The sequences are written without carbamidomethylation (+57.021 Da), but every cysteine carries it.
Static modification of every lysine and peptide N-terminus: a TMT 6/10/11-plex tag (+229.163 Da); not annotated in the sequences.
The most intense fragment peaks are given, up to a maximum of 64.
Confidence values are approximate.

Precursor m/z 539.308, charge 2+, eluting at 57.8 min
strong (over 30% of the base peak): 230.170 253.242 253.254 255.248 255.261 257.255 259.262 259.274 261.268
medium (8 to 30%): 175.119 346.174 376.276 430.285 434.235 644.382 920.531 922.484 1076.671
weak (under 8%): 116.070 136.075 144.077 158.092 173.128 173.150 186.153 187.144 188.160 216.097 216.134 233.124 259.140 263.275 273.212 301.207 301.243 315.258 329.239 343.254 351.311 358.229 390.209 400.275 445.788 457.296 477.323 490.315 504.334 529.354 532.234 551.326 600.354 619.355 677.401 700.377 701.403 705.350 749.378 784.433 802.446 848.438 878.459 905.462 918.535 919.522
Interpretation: VTVDGTTR (probable)
PTMs: only the fixed ones | Molecular formula: C42[13C]4H81N12[15N]O16 | Bonds covered: 7 of 7 | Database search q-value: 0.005 | Taxon: Mytilus galloprovincialis | Precursor neutral mass: 1076.601 Da
Assigned peaks:
175.12 → y1+
434.24 → y4+
749.38 → y7+
329.24 → b1+
430.29 → b2+
529.35 → b3+
644.38 → b4+
701.40 → b5+
802.45 → b6+
158.09 → y1-NH3+
259.14 → y2-NH3+
532.23 → y5-NH3+
784.43 → b6-H2O+
301.24 → a1+
230.17 → tag ion

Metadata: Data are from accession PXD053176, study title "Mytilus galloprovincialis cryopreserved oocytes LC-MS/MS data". The sample analysed here came from Mytilus galloprovincialis. Sample details: material: oocytes; multiplexed conditions: seawater control, DMSO 1.5 M, ethylene glycol 1.5 M, each cryoprotectant with flash freezing or monitored slow freezing; fraction: 3. Peptides were produced with trypsin as the protease. Data were collected on LTQ Orbitrap Elite.